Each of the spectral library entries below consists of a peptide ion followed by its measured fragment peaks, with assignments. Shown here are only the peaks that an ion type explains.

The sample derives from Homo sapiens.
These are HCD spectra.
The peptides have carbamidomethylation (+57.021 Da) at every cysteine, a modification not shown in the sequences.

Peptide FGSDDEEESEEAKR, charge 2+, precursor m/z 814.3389
(120.081, 100%) (imm(F)),
(175.119, 86%) (y1),
(177.102, 12%) (a2),
(205.098, 56%) (b2),
(245.077, 7%) (internal DE),
(292.127, 10%) (b3),
(300.082, 9%) (internal SDD-H2O),
(303.212, 13%) (y2),
(318.092, 9%) (internal SDD),
(374.250, 32%) (y3),
(407.155, 11%) (b4),
(503.290, 28%) (y4),
(504.168, 9%) (b5-H2O),
(522.181, 9%) (b5),
(545.245, 6%) (y9-NH3^2),
(611.266, 7%) (y10^2),
(632.334, 24%) (y5),
(633.210, 8%) (b6-H2O),
(668.780, 7%) (y11^2),
(712.293, 38%) (y12^2),
(719.367, 74%) (y6),
(740.803, 32%) (y13^2),
(805.341, 13%) (precursor-H2O^2),
(830.388, 7%) (y7-H2O),
(848.409, 73%) (y7),
(959.438, 10%) (y8-H2O),
(977.453, 73%) (y8),
(1088.482, 8%) (y9-H2O),
(1106.505, 56%) (y9),
(1221.515, 46%) (y10),
(1336.545, 28%) (y11),
(1423.573, 8%) (y12),
(1480.593, 22%) (y13)
Probability: 99%